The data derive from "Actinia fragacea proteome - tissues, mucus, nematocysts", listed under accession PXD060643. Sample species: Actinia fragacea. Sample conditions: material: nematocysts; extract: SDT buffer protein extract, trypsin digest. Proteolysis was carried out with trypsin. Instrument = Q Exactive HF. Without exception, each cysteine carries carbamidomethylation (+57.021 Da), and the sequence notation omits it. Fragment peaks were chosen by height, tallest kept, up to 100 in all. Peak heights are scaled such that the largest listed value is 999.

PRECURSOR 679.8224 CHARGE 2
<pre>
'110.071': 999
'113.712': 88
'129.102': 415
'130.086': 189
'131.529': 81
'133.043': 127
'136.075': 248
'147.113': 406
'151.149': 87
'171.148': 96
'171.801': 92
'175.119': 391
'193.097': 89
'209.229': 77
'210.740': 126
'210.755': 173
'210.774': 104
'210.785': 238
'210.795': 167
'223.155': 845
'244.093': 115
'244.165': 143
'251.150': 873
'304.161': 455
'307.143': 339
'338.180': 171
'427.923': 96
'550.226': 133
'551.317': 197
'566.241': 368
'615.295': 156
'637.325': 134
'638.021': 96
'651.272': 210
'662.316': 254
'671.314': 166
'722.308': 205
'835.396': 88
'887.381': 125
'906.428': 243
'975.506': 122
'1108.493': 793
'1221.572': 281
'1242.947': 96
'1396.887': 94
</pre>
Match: HLSDALATNECK
P(correct): 99%
Mods: only the fixed ones; Molecular formula: C55H91N17O21S; Matched intensity: 61%; Cleavages seen: 10 of 11; Observed mass: 1357.630 Da
Annotation:
110.071 → imm H
251.150 → b2
223.155 → a2
1108.493 → y10
129.102 → y1-H2O
147.113 → y1
307.143 → y2
1221.572 → y11
906.428 → y8
651.272 → y5
722.308 → y6
130.086 → y1-NH3
338.180 → b3
671.314 → parent-NH3^2
637.325 → b6
550.226 → y4
133.043 → imm C(cam)
244.093 → int NE
835.396 → y7